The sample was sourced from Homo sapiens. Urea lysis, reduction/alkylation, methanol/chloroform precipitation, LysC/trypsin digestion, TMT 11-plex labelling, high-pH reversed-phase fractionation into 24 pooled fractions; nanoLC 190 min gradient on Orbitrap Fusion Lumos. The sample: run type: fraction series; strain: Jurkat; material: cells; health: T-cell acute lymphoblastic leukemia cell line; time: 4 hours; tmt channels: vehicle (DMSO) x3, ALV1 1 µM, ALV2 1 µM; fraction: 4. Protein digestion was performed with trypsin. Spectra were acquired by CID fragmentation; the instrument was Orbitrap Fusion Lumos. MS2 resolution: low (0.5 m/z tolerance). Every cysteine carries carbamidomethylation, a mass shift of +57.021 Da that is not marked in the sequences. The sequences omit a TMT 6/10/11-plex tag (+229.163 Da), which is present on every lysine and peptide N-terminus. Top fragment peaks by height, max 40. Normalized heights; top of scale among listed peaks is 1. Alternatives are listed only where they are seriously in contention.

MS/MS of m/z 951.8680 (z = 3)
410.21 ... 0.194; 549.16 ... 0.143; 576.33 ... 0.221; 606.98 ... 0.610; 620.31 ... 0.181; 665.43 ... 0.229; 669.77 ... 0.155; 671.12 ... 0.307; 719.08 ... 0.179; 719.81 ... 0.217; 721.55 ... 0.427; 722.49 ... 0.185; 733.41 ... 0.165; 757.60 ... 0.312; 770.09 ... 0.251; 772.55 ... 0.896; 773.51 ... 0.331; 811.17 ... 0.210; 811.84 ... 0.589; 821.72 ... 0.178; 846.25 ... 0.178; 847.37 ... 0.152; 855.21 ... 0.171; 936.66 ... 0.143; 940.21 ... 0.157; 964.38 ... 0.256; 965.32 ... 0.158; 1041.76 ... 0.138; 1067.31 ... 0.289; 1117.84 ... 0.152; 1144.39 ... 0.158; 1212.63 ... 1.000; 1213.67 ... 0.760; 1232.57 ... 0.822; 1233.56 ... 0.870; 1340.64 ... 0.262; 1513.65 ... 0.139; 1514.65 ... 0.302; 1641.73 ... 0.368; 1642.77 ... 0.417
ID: YNILNQEQPLAQPASGQPVSLK
Certainty: fairly confident, 90%
Other possibilities: nothing close
PTMs: only the fixed ones
Formula: C122[13C]8H211N31[15N]2O38
Bond coverage: 8 of 21
Organism: Homo sapiens
Precursor neutral mass: 2852.582 Da
Fragment assignments:
y10	1212.63
y5	772.55
b8	1232.57
y10 isotope	1213.67
y10^2+	606.98
y14^2+	811.84
b12 isotope	1642.77
b12	1641.73
y5 isotope	773.51
b11^2+	757.60
y11^2+	671.12
y11	1340.64
b9^2+	665.43
y3	576.33
b3	620.31
b12^2+	821.72
b4	733.41
y16^2+ or b15-18^2+	940.21
y19^2+	1117.84
b11	1513.65
b17^2+	1041.76